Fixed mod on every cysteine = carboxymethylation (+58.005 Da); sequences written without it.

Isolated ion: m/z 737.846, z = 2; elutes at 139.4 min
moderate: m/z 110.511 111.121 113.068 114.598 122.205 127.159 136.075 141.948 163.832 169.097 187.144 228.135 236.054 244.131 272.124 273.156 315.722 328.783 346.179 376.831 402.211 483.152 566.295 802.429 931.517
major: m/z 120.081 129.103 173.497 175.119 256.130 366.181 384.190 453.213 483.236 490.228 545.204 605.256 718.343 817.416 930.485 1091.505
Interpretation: [Formyl]-NLQCLVIDEADR
Posterior probability: 0.85
Other possibilities: something else [0.15]
Modified residues: formylation on the N-terminus; Elemental formula: C60H99N17O24S; Monoisotopic mass: 1473.6770 Da; Matched intensity: 49%; Protein's organism: Homo sapiens; Measured neutral mass: 1473.677 Da
Assigned peaks:
| m/z | ion |
|---|---|
| 175.119 | y(1) |
| 228.135 | a(2) |
| 256.130 | b(2) |
| 366.181 | b(3)-H2O |
| 384.190 | b(3) |
| 490.228 | y(4) |
| 545.204 | b(4) |
| 605.256 | y(5) |
| 718.343 | y(6) |
| 817.416 | y(7) |
| 930.485 | y(8) |
| 1091.505 | y(9) |

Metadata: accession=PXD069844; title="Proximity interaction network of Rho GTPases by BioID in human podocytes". Taxonomy: Homo sapiens. For digestion, trypsin was used. Spectrometer: Orbitrap Fusion.